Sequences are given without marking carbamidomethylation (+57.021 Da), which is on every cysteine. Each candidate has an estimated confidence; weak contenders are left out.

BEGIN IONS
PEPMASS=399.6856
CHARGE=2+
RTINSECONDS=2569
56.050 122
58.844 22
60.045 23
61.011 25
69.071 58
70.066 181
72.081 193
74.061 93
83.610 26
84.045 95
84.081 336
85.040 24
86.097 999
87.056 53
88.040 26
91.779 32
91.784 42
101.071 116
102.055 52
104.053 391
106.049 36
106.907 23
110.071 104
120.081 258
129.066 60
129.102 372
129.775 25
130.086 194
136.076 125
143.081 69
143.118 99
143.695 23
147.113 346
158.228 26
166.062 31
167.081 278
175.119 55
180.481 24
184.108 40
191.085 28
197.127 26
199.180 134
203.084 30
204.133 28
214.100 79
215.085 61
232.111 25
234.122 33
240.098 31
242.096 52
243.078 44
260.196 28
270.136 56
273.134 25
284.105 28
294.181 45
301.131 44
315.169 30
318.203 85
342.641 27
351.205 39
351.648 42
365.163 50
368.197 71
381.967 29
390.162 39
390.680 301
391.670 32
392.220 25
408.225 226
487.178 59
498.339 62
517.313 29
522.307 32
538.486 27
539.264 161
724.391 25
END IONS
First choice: QMMGGFK (prob. 99%)
Formula: C34H55N9O9S2 | Monoisotopic mass: 797.3564 Da | Backbone bonds with an ion: 5 of 6 | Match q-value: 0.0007 | From protein: Protein kinase C and casein kinase substrate in neurons protein 2 (Pacsin2, Q9WVE8) | Taxon: Mus musculus | Neutral mass: 797.357 Da | Residues the ladder does not order: Q1-M2
Peak annotations:
Imm-M: 104.053
y1-H2O: 129.102
y1: 147.113
Imm-K-NH3: 84.081
p-H2O++: 390.680
Imm-F: 120.081
y4: 408.225
y1-NH3: 130.086
y5: 539.264
a1: 101.071
Imm-Q-NH3: 84.045
b5-H2O: 487.178
y5++: 270.136
b2-H2O: 242.096
y2: 294.181
b2-NH3: 243.078
y3: 351.205
a2: 232.111

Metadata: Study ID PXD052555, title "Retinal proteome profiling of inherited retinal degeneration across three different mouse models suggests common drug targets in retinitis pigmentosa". The biological material was derived from Mus musculus. Conditions of this sample: material: retina; genotype: wild type; health: healthy; time: postnatal day 38; setting: dark rearing to postnatal day 28, then cyclic light rearing for 9 days; sex: male. Proteins were proteolysed with trypsin. Instrument = Q Exactive; fragmentation = HCD.